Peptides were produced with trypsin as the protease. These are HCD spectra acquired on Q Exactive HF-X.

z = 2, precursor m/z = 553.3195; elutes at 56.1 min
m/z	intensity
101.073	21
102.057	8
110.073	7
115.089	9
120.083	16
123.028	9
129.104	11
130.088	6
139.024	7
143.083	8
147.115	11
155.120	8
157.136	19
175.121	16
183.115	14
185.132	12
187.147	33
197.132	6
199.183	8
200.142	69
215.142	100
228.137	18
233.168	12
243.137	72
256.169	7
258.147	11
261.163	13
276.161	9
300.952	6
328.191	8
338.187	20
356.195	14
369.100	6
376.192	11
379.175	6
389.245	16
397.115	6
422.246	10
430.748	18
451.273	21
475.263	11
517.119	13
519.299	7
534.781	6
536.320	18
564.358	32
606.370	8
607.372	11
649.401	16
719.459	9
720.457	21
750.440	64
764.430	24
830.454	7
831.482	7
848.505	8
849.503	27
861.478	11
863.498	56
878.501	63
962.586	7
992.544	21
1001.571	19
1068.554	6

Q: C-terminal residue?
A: R = arginine.

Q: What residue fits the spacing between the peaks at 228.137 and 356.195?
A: A difference of 128.058 is observed; it matches glutamine (Q), residue mass 128.059.

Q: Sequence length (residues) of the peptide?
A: It contains 8 residues.

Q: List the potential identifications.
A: NLQWLIYR, probability 99%

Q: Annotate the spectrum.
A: immonium Q = 101.073; y1 = 175.121; a2 = 200.142; b2 = 228.137; y2 = 338.187; b3 = 356.195; y3 = 451.273; y4 = 564.358; y5 = 750.440; y6-NH3 = 861.478; y6 = 878.501
Another precursor seems to contribute: AAIELALFQK/2 at m/z 552.33, with b2 = 143.083; y1 = 147.115; b3 = 256.169; y3 = 422.246; y5 = 606.370; y6 = 719.459; y7 = 848.505